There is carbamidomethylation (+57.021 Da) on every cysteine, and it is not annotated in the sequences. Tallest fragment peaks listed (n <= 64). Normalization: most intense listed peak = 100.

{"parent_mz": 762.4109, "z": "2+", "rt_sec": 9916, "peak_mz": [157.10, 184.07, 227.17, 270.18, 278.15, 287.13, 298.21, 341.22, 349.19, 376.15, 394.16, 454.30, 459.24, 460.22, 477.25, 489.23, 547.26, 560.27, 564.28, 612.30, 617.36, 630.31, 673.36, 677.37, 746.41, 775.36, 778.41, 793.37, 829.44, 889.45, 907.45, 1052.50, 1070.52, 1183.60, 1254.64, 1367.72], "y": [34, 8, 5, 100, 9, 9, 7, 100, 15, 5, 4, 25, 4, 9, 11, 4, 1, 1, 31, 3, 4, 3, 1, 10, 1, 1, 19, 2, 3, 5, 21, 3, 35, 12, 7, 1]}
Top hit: [Carbamyl]-LLALYETISQAMK, probability 90%
Error: +0.5 ppm | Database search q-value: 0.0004 | Order taken from the database: M12-K13
Marked peaks: [(341.22, "b3"), (270.18, "b2"), (1070.52, "y9"), (157.10, "b1"), (564.28, "y5"), (454.30, "b4"), (907.45, "y8"), (778.41, "y7"), (349.19, "y3"), (1183.60, "y10"), (477.25, "y4"), (677.37, "y6"), (278.15, "y2"), (287.13, "internal SQA"), (460.22, "y4-NH3"), (298.21, "internal LAL"), (1254.64, "y11"), (889.45, "y8-H2O"), (376.15, "internal YET-H2O"), (394.16, "internal YET"), (459.24, "y4-H2O"), (617.36, "b5"), (1052.50, "y9-H2O"), (829.44, "b7-H2O"), (547.26, "y5-NH3"), (1367.72, "y12"), (746.41, "b6")]

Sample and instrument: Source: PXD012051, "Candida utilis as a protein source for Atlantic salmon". Organism(s): Salmo salar. The sample: material: blood plasma. Proteins were cut into peptides with trypsin. Instrument | Q Exactive.